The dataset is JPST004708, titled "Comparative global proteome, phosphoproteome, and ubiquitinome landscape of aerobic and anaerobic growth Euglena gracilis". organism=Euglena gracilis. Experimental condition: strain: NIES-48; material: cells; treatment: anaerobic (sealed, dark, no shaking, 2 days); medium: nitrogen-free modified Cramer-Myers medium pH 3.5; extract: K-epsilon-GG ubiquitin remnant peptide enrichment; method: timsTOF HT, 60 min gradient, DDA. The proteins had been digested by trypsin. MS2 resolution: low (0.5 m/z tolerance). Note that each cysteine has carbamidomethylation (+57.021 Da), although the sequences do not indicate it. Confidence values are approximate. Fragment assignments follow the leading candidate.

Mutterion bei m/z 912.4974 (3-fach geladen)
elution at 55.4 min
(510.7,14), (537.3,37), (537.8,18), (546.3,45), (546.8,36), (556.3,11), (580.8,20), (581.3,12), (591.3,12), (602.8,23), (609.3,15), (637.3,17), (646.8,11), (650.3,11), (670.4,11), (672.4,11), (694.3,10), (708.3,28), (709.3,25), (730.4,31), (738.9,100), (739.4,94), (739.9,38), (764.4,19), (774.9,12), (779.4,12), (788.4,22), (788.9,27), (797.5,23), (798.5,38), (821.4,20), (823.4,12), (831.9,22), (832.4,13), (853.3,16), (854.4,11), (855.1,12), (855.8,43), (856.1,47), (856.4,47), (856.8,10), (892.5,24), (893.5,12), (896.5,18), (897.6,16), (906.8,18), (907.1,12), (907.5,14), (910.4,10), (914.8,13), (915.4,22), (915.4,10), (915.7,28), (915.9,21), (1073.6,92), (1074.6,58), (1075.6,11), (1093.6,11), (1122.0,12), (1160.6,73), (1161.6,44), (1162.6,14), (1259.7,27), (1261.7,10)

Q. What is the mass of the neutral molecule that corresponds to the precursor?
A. With 1.00728 as the proton mass, (m/z − 1.00728) × 3 = 2734.470 Da.

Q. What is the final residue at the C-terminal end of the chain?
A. Lysine, symbol K.

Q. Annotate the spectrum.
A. 650.3: y6, 764.4: y7, 1073.6: y10, 1160.6: y11, 580.8: y11 2+, 1259.7: y12, 609.3: b6, 708.3: b7, 821.4: b8, 892.5: b9, 510.7: b10 2+, 546.3: b11 2+, 602.8: b12 2+, 646.8: b13 2+, 738.9: b15 2+, 788.9: b16 2+, 831.9: b17 2+, 591.3: b6-H2O, 906.8: prec-H2O 3+, 893.5: b9 isotope, 1074.6: y10 isotope, 1161.6: y11 isotope

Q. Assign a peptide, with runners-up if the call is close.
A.
* EHAASLVIAQALSNAVSPVLNTSFAPK | 99%

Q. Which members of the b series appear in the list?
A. b6, b7, b8, b9, b10, b11, b12, b13, b15, b16 and b17.

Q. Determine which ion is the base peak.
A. m/z 738.9 is due to b15 2+, that is, the first 15 residues (EHAASLVIAQALSNA), charge 2+.

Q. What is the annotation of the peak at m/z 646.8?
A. m/z 646.8 is b13 2+: the first 13 residues (EHAASLVIAQALS), charge 2+.

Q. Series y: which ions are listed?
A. y6, y7, y10, y11 and y12.